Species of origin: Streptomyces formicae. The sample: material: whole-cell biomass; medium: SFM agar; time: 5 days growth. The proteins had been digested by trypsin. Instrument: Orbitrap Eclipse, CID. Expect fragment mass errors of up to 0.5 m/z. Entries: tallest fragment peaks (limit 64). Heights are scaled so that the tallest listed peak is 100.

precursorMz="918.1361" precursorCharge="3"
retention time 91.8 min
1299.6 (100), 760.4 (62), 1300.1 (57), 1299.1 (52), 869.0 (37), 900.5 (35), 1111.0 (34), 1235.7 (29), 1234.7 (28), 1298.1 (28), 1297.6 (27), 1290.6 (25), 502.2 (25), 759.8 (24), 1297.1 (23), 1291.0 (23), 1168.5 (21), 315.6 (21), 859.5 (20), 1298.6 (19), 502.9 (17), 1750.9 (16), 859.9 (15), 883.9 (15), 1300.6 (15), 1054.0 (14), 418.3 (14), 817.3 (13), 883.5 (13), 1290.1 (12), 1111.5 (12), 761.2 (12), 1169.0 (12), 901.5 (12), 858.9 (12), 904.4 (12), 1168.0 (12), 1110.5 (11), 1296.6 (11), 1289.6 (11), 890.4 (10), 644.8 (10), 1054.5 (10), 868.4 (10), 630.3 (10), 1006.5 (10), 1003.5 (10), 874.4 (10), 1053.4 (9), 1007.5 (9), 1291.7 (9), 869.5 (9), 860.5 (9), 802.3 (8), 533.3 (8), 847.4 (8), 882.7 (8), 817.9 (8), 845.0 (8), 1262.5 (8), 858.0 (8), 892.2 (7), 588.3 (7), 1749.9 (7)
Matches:
#1 [+304.2071]-IN[+0.9840]NIVFLDTELGDEEDVAERR: 85%
#2 [+304.2071]-INN[+0.9840]IVFLDTELGDEEDVAERR: 10%
The fragments leave the site open.
Mods: a TMTpro tag on the N-terminus and deamidation on N2
Elemental formula: C112[13C]7H191N29[15N]2O43
Theoretical neutral mass: 2751.3888 Da
Cleavages seen: 15 of 20
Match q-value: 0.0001
Source protein: Uncharacterized protein (KY5_6403c, A0A291QI82)
Species: Streptomyces formicae
Neutral mass: 2751.386 Da
Ion assignments (top candidate): {"b4": 760.4, "y19++": 1111.0, "b8": 1234.7, "y8++": 502.2, "y13++": 759.8, "y20++": 1168.5, "y5++": 315.6, "b5": 859.5, "y18++": 1054.0, "b1": 418.3, "y14++": 817.3, "b20++": 1290.1, "b17++": 1111.5, "b4 iso1": 761.2, "y11++": 644.8, "y5": 630.3, "b6": 1006.5, "y8": 1003.5, "y7": 874.4, "b2": 533.3, "y10++": 588.3, "b13": 1749.9}